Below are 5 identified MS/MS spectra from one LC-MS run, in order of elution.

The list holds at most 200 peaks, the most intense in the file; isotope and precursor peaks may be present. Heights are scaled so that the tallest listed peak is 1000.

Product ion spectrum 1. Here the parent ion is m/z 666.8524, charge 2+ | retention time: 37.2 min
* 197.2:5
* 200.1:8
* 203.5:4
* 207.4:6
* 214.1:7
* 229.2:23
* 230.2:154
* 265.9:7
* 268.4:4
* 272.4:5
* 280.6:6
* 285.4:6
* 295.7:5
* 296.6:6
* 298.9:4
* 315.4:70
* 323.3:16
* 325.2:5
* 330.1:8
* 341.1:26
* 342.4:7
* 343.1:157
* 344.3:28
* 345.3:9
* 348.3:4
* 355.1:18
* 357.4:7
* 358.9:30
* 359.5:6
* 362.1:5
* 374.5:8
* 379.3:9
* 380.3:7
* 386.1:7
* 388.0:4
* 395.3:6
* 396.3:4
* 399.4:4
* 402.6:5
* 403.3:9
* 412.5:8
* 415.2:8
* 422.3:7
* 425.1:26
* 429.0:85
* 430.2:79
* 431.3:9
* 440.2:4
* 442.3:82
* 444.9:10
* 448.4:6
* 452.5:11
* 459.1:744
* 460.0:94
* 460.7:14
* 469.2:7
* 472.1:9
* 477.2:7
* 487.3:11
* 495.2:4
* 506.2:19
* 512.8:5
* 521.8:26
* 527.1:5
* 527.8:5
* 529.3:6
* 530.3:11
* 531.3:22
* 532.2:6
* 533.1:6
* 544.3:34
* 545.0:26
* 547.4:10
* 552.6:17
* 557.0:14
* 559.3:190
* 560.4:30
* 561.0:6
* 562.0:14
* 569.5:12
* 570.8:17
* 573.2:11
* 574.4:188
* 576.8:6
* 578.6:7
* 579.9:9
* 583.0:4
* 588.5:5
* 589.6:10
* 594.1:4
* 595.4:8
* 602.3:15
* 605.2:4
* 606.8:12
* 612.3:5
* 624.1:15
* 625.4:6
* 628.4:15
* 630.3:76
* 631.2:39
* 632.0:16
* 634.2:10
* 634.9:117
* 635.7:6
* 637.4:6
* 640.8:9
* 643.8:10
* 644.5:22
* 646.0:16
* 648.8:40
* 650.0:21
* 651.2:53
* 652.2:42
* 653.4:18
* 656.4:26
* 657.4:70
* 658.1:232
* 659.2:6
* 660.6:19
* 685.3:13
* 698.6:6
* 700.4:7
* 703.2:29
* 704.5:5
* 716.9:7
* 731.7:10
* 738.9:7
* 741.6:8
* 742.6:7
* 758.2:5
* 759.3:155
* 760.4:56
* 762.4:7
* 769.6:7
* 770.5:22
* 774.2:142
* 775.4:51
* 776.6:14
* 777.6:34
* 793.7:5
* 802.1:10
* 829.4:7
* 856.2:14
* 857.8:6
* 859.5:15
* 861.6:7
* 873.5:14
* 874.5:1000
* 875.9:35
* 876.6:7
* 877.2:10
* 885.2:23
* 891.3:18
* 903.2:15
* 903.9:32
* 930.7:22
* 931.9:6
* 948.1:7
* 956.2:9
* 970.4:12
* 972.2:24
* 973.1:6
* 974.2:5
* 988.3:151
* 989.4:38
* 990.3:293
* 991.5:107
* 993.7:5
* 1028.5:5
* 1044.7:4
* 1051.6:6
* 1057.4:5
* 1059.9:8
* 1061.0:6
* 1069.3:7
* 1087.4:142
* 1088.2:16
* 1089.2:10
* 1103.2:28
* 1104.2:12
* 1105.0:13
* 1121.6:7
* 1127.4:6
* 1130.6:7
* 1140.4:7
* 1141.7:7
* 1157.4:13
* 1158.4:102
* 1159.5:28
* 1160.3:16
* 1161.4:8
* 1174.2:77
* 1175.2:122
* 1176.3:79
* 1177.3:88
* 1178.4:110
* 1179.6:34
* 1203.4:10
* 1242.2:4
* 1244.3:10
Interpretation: (tmt)-LSEAEDNVAR
Certainty: secure, 99%
Not ruled out: -
PTMs: a TMT 6/10/11-plex tag on the N-terminus
Chemical formula: C52[13C]4H94N15[15N]O21
Monoisotopic mass: 1331.6884 Da
Marked peaks: y4 (459.1), y5 (574.4), y6 (703.2), y7 (774.2), y9 (990.3), b1 (343.1), b2 (430.2), b3 (559.3), b4 (630.3), b5 (759.3), b6 (874.5), b7 (988.3), b8 (1087.4), b9 (1158.4), y8-H2O (885.2), y9-H2O (972.2), a3 (531.3), b2 iso1 (431.3), y4 iso1 (460.0), b3 iso1 (560.4), b4 iso1 (631.2), b5 iso1 (760.4), y9-H2O iso1 (973.1), b7 iso1 (989.4), b8 iso1 (1088.2), b9 iso1 (1159.5)

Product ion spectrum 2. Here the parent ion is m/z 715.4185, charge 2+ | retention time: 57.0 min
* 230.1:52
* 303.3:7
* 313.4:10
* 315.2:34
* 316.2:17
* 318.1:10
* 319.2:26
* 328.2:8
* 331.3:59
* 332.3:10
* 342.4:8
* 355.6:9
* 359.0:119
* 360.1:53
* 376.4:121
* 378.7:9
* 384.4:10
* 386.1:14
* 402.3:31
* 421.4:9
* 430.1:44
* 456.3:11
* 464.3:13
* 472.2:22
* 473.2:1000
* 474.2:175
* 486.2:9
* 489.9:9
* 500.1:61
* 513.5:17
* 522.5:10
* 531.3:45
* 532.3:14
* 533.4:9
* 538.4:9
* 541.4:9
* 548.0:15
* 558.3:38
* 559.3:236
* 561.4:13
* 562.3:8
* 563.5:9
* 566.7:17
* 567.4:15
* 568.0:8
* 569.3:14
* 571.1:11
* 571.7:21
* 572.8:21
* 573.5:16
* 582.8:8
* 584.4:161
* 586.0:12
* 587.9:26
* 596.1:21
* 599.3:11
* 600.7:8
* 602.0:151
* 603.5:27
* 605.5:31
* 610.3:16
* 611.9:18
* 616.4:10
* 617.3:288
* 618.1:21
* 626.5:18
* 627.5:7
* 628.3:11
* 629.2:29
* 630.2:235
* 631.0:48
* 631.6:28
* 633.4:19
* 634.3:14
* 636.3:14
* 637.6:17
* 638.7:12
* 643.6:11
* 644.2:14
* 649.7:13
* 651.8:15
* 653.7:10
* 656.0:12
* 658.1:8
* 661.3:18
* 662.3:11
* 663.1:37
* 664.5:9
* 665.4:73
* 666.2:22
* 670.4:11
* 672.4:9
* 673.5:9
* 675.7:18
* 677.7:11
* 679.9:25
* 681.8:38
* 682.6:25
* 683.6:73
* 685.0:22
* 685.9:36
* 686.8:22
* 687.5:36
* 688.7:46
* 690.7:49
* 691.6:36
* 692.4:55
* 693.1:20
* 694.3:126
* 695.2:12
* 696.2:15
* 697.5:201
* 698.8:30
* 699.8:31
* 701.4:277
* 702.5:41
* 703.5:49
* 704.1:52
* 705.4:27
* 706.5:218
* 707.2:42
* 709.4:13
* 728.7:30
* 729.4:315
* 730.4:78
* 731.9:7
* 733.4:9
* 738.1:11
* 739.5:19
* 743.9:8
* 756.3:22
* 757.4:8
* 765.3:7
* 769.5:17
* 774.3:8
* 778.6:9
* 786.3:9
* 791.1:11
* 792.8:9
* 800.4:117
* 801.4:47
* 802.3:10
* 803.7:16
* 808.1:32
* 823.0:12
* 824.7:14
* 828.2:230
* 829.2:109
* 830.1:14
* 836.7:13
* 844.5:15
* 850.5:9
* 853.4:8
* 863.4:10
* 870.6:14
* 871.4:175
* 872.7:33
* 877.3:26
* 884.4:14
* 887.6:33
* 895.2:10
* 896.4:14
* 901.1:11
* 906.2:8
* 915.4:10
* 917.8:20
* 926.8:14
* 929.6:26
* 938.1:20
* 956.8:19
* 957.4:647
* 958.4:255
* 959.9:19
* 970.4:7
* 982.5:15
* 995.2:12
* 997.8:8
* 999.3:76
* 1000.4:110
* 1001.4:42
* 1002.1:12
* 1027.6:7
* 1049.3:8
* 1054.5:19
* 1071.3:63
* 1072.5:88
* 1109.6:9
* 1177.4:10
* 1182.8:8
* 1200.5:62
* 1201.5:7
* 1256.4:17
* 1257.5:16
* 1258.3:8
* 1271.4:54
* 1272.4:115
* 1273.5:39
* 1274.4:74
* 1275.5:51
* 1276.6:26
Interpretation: (tmt)-EAEAVVEPK(tmt)
Certainty: secure, 99%
Not ruled out: -
PTMs: a TMT 6/10/11-plex tag on the N-terminus and a TMT 6/10/11-plex tag on K9
Chemical formula: C58[13C]8H110N12[15N]2O20
Monoisotopic mass: 1428.8230 Da
Marked peaks: y2 (473.2), y4 (701.4), y5 (800.4), y6 (871.4), y7 (1000.4), b1 (359.0), b2 (430.1), b3 (559.3), b4 (630.2), b5 (729.4), b6 (828.2), b7 (957.4), prec-H2O++ (706.5), y2 iso1 (474.2), b4 iso1 (631.0), y4 iso1 (702.5), b5 iso1 (730.4), y5 iso1 (801.4), b6 iso1 (829.2), b7 iso1 (958.4), y7 iso1 (1001.4)

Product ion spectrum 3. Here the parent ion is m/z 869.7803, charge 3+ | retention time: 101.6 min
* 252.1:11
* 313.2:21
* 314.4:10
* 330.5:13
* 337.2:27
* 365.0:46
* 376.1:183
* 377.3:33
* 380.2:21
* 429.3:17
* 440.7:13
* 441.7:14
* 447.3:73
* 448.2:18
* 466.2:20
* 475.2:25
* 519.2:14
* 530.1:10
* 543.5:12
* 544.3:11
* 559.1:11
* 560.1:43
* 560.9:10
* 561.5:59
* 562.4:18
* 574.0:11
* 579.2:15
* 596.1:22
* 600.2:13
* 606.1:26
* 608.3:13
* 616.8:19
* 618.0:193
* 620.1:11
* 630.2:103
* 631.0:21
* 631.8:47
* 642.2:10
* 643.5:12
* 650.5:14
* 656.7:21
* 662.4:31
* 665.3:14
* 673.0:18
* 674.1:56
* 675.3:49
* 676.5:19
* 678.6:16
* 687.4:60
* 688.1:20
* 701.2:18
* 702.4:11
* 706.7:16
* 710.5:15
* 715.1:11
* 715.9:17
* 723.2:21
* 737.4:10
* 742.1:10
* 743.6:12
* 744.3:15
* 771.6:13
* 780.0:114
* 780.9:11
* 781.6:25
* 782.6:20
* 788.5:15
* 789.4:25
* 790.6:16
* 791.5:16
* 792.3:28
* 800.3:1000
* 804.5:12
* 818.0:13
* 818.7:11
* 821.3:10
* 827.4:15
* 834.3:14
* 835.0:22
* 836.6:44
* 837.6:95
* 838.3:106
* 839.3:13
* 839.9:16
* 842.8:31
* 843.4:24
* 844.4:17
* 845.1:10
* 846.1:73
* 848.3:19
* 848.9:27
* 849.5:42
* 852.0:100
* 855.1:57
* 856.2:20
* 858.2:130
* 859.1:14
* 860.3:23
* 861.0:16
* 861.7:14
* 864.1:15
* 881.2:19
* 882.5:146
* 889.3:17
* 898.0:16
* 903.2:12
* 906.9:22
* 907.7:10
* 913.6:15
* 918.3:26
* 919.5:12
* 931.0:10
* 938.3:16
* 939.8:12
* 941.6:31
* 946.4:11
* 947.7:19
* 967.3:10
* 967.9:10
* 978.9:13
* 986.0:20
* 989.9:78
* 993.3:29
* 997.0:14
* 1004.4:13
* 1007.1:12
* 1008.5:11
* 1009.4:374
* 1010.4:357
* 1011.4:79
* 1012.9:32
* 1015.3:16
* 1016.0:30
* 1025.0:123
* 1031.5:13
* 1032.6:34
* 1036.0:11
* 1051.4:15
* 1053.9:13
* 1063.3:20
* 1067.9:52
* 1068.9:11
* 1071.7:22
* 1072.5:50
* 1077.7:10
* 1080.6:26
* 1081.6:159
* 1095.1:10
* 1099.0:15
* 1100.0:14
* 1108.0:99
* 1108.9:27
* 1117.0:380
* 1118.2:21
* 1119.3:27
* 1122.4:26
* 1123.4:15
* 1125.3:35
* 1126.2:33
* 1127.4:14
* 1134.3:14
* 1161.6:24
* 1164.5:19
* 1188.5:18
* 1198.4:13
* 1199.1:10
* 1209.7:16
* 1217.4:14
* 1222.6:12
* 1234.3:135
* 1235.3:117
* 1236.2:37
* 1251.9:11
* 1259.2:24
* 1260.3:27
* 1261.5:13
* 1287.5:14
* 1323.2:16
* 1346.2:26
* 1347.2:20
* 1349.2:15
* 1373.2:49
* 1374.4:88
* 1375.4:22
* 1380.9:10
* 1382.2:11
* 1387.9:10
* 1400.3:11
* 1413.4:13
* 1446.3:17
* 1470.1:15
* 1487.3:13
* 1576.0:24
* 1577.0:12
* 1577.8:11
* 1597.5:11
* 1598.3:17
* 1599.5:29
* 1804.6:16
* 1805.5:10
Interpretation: (tmt)-EAEAPPGQPGPLPGSSPTELQYR
Certainty: secure, 99%
Not ruled out: -
PTMs: a TMT 6/10/11-plex tag on the N-terminus
Chemical formula: C112[13C]4H180N29[15N]O38
Monoisotopic mass: 2606.3179 Da
Marked peaks: y3 (466.2), y8 (993.3), y11 (1234.3), y11++ (618.0), y12++ (674.1), y15++ (800.3), y20++ (1025.0), b4 (630.2), b8 (1009.4), b12++ (687.4), y6-NH3 (792.3), b4 iso1 (631.0), y11 iso1 (1235.3)

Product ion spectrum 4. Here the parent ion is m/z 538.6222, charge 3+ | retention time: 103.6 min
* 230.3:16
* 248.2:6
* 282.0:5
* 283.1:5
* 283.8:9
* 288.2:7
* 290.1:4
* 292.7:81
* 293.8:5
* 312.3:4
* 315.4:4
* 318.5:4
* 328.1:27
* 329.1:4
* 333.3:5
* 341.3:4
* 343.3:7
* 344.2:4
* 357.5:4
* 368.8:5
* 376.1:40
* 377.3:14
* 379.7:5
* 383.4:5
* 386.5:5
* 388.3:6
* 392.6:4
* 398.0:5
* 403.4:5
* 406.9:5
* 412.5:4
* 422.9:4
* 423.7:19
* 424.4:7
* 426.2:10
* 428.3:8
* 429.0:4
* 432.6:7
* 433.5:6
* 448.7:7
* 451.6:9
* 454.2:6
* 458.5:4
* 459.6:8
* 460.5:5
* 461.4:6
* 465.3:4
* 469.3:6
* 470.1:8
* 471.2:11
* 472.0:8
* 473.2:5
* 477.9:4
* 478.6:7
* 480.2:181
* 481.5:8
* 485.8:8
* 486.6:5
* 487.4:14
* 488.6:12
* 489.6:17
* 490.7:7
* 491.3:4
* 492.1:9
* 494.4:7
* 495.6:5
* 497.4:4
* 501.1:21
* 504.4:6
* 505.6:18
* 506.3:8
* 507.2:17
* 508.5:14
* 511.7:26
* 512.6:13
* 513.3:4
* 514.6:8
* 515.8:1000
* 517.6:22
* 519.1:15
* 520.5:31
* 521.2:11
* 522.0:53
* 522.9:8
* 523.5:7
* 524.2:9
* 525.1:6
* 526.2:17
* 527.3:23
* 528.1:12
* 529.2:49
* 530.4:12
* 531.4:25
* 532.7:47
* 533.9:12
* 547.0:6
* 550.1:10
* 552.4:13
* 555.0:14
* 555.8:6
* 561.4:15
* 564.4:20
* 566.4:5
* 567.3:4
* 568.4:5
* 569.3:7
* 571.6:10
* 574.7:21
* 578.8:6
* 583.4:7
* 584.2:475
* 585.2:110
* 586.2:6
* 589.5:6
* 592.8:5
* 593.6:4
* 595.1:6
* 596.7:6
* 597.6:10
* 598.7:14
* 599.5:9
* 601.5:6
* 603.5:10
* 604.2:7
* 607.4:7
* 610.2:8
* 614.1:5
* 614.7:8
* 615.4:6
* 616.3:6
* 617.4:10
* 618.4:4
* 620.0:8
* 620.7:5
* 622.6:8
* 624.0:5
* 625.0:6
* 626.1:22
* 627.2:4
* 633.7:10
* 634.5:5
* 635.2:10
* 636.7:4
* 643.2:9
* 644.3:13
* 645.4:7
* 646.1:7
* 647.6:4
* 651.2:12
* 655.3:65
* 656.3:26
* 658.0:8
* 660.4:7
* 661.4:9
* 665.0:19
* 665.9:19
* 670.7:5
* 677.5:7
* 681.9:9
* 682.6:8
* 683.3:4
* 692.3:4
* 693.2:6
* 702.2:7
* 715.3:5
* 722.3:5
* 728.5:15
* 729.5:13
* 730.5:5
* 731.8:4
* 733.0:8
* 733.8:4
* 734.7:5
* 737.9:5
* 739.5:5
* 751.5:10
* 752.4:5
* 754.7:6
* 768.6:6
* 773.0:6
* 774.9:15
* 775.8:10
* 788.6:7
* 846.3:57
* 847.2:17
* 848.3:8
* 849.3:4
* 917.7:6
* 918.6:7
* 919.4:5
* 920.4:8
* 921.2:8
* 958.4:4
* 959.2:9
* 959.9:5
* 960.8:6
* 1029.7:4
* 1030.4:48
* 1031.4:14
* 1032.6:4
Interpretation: (tmt)-LDMGEALAPPSQR
Certainty: probable, 90%
Not ruled out: -
PTMs: a TMT 6/10/11-plex tag on the N-terminus
Chemical formula: C66[13C]4H117N18[15N]O22S
Monoisotopic mass: 1612.8446 Da
Marked peaks: y5 (584.2), y5++ (292.7), y6 (655.3), y6++ (328.1), b6 (846.3), b7++ (480.2), b8 (1030.4), b8++ (515.8), b9++ (564.4), prec-H2O+++ (532.7), y5 iso1 (585.2), b6 iso1 (847.2), b8 iso1 (1031.4)

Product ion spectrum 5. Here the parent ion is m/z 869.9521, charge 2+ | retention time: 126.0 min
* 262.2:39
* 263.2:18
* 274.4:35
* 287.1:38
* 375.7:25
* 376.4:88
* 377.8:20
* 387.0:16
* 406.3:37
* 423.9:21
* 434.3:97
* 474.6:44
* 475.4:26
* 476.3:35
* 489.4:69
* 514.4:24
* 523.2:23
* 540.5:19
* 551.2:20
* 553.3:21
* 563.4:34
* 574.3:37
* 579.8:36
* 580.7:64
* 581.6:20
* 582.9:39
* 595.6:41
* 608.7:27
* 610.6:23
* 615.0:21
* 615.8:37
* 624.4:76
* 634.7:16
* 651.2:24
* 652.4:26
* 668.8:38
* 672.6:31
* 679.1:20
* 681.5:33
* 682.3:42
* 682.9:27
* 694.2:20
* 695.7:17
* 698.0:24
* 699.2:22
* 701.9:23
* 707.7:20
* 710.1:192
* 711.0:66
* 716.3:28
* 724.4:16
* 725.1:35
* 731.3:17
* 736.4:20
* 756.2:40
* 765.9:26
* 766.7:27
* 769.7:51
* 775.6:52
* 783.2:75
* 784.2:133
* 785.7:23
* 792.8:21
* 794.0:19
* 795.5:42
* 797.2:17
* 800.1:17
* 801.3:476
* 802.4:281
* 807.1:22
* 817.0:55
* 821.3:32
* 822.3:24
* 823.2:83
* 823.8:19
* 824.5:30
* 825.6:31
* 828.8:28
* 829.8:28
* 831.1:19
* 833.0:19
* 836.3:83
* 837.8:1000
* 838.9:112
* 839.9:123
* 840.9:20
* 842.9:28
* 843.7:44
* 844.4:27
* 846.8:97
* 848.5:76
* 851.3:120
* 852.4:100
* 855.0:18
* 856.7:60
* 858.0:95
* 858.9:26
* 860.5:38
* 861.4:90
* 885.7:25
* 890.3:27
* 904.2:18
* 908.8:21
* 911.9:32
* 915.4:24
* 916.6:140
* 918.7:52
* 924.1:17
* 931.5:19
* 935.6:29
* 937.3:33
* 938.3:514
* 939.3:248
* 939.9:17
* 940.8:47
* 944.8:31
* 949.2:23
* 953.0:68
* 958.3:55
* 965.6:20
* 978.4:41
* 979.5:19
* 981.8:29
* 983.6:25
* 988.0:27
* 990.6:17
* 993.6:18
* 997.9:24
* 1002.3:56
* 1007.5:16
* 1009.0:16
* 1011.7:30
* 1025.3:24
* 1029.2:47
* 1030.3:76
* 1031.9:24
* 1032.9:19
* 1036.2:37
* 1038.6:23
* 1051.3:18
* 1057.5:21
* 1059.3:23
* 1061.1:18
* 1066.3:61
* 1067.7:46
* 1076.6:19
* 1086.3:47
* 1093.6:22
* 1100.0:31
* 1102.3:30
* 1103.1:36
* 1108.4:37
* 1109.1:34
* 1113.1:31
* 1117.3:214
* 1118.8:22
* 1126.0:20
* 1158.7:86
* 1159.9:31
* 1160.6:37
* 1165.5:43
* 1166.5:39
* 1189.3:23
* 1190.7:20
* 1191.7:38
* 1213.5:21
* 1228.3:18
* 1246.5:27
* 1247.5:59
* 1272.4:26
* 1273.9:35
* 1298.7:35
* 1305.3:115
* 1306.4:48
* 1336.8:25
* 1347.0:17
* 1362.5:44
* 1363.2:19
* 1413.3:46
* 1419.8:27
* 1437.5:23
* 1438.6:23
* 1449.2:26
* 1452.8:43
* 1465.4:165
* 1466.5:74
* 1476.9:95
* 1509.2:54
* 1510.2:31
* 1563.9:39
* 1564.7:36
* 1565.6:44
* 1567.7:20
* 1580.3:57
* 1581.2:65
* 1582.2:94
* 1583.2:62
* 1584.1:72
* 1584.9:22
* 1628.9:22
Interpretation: (tmt)-GFFEIDQVNGEVR
Certainty: secure, 99%
Not ruled out: -
PTMs: a TMT 6/10/11-plex tag on the N-terminus
Chemical formula: C75[13C]4H120N19[15N]O24
Monoisotopic mass: 1737.8889 Da
Marked peaks: y7 (801.3), y8 (916.6), y11 (1305.3), b1 (287.1), b2 (434.3), b4 (710.1), b5 (823.2), b6 (938.3), b7 (1066.3), b8 (1165.5), b11 (1465.4), y7-NH3 (784.2), a4 (682.3), b4 iso1 (711.0), y7 iso1 (802.4), b6 iso1 (939.3), b8 iso1 (1166.5), y11 iso1 (1306.4), b11 iso1 (1466.5)

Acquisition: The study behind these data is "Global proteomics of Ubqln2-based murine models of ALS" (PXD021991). Organisms in this study: Homo sapiens and Mus musculus. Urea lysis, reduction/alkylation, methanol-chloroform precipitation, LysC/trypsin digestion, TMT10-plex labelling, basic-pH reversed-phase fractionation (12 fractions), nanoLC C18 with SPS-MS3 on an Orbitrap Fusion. Recorded for this sample: material: hippocampus; tmt channels: Ubqln2 knockout and wild type littermates mixed; method: TMT10-plex SPS-MS3, Orbitrap Fusion; fraction: 6. Cleavage enzyme: trypsin. The experiment used CID for fragmentation. Low-resolution MS/MS; allow 0.5 m/z on fragment masses.